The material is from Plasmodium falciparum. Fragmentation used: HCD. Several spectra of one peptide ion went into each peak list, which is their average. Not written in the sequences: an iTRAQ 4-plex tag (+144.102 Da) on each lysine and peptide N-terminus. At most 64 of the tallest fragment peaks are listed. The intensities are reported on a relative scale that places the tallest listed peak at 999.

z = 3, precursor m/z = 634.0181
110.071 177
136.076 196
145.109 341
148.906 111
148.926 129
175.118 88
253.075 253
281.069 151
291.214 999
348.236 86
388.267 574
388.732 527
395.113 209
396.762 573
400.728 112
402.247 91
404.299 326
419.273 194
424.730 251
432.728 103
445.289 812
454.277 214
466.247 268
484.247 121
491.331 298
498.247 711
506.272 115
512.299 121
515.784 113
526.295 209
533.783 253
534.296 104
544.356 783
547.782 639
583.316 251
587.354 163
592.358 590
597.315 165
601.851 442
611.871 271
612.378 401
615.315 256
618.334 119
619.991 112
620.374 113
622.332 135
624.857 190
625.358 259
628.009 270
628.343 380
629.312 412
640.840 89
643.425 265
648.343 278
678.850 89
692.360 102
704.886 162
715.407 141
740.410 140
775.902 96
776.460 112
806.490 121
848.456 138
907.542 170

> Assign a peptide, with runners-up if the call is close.
EKNMGM[+15.9949]VYVVGPK, 90% / EKNM[+15.9949]GMVYVVGPK, 10%
The site of the modification is ambiguous.

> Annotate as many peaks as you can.
y1 at 291.214 | y3 at 445.289 | y4 at 544.356 | b6^2 at 498.247 | b7^2 at 547.782 | y2 at 388.267 | b8^2 at 629.312 | p-17^3 at 628.343 | cleaved tag at 145.109 | p-18^3 at 628.009 | y5 at 643.425 | b5^2 at 424.730 | Y immonium at 136.076 | b5 at 848.456 | y6 at 806.490 | b9^2 at 678.850

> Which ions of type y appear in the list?
y1, y2, y3, y4, y5 and y6.

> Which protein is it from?
DNA/RNA-binding protein ALBA4 (ALBA4, A0A5K1K8Y8), residues 248 to 260.

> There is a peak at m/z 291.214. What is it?
Peak at m/z 291.214, assigned y1: the last residue (K), charge 1+.

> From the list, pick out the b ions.
b5, b6, b7, b8 and b9.